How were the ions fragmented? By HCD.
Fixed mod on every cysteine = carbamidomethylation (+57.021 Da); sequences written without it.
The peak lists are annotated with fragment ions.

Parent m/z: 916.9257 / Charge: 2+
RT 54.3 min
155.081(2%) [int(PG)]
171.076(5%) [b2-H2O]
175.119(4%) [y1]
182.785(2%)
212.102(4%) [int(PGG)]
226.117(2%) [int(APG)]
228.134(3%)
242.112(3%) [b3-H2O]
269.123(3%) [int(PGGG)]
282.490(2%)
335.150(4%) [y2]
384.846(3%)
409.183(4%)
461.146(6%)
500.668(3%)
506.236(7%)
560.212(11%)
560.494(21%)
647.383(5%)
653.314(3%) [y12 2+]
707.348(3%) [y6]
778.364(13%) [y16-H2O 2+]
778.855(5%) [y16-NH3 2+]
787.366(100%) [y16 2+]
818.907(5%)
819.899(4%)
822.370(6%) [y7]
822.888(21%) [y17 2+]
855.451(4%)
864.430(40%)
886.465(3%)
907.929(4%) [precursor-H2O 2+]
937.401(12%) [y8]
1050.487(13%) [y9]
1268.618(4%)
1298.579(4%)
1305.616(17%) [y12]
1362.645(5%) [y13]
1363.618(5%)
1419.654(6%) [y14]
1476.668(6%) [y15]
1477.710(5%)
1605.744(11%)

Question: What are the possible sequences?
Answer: {"TSAPGGGPGTLDDSATICR": "near certain"}

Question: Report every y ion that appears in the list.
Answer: y1, y2, y6, y7, y8, y9, y12, y13, y14, y15, y16 and y17.

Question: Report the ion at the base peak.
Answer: m/z 787.366 is assigned as y16 2+, that is, the last 16 residues (PGGGPGTLDDSATICR), charge 2+.